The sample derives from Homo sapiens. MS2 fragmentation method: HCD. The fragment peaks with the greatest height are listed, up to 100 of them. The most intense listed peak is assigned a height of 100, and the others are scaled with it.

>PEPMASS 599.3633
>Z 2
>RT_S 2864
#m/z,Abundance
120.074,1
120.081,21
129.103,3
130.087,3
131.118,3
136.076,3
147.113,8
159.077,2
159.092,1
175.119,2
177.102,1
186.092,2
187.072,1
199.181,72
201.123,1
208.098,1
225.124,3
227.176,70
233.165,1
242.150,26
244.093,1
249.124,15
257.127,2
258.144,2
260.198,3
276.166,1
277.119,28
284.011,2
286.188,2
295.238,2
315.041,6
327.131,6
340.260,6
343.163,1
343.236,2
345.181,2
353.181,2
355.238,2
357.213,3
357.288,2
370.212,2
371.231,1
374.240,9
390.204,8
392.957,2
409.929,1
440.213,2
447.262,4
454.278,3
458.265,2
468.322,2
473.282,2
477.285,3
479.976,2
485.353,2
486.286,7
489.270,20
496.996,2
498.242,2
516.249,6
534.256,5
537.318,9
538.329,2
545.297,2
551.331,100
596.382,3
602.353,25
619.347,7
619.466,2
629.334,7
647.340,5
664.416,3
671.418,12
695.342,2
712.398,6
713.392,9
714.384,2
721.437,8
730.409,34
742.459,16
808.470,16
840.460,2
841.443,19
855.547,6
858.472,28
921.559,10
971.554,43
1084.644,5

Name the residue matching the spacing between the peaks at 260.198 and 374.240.
Spacing 114.042 -> asparagine (N), residue mass 114.043.

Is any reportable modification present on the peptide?
No modification to report.

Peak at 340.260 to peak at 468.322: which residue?
The gap equals 128.062 and corresponds to glutamine (Q), which has a residue mass of 128.059.

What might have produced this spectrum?
1. LLLQQIDNIK: secure

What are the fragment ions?
129.103 is y(1)-H2O | 130.087 is y(1)-NH3 | 147.113 is y(1) | 199.181 is a(2) | 227.176 is b(2) | 242.150 is LQ internal | 257.127 is QQ internal | 260.198 is y(2) | 340.260 is b(3) | 343.163 is IDN internal | 355.238 is LLQ internal | 357.213 is y(3)-NH3 | 370.212 is LQQ internal | 374.240 is y(3) | 468.322 is b(4) | 486.286 is y(8)++ | 489.270 is y(4) | 596.382 is b(5) | 602.353 is y(5) | 712.398 is y(6)-H2O | 713.392 is y(6)-NH3 | 730.409 is y(6) | 840.460 is y(7)-H2O | 841.443 is y(7)-NH3 | 858.472 is y(7) | 971.554 is y(8) | 1084.644 is y(9)

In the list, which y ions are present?
y1, y2, y3, y4, y5, y6, y7, y8 and y9.